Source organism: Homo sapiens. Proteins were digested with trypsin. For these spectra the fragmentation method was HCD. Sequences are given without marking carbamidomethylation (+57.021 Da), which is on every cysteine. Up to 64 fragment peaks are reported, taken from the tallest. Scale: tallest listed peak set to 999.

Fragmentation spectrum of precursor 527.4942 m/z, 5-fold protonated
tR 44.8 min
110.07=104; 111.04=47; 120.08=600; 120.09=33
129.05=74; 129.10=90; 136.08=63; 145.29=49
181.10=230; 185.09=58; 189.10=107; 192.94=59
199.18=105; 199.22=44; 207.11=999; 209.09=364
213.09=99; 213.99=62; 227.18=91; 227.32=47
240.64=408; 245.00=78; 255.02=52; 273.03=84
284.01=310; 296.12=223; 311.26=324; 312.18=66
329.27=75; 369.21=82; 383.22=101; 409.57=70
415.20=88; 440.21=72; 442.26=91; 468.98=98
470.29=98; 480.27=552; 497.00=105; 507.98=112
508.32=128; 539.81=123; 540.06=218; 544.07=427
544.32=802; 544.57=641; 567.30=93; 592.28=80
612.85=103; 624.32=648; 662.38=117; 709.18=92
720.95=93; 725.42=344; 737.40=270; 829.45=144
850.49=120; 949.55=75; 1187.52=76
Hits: {"EPSFPDVQHGVLIHKVILGSPAHR": 0.90}
PTMs: none | Precursor mass error: +4.1 ppm | Cleavages seen: 8 of 23 | Protein match: Serine protease HTRA2, mitochondrial (HTRA2, O43464) | Residues: 381-404 | Taxon: Homo sapiens | Order not shown by the fragments: E1-V11, L12-V16, H23-R24
Ion assignments: 110.07 = imm. H | 120.08 = imm. F | 209.09 = b2-H2O | 240.64 = y4++ | 296.12 = b3-H2O | 312.18 = y2 | 369.21 = y7++ | 383.22 = y3 | 440.21 = PDVQ internal | 480.27 = y4 | 567.30 = y5 | 624.32 = y6 | 720.95 = y13++ | 737.40 = y7 | 850.49 = y8